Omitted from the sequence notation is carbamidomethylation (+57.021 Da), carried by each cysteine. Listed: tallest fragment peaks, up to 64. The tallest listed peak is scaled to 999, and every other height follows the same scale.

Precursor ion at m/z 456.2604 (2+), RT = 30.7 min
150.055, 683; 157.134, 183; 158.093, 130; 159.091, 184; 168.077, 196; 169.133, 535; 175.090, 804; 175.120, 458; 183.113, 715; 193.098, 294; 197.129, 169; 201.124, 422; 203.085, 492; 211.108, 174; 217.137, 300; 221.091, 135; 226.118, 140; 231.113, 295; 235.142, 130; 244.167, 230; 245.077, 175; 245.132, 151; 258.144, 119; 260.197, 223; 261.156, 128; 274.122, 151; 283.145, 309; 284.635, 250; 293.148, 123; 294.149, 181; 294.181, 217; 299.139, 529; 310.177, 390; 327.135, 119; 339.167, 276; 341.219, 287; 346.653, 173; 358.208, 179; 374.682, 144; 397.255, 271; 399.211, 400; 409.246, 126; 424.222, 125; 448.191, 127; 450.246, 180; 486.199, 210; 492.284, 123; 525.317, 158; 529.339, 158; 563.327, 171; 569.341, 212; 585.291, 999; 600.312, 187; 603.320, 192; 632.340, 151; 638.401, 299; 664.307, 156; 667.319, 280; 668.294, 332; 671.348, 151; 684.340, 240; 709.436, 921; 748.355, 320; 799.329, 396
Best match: AMALQHLK (0.98)
Modified residues: none
Source protein: PhoH-like protein (phoH, O67366)
Location: 158-165
Protein's organism: Aquifex aeolicus
Observed mass: 910.506 Da
Residues whose order the peaks leave open: A1-M2, L7-K8
Annotated peaks: 260.197 -> y(2) +LK, 397.255 -> y(3) +H, 525.317 -> y(4) +Q, 638.401 -> y(5) +L, 709.436 -> y(6) +A, 203.085 -> b(2) +AM, 274.122 -> b(3) +A, 175.090 -> a(2)

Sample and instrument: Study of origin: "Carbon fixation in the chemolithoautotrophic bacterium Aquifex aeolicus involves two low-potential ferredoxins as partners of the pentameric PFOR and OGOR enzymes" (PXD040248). The specimen is from Aquifex aeolicus. Sample details: strain: VF5; material: cells; medium: SME mineral medium with thiosulfate under H2/CO2; time: late exponential phase; extract: total protein extract (5% SDS), S-Trap digestion. The sample was digested using trypsin. MS instrument: Q Exactive | fragmentation: HCD.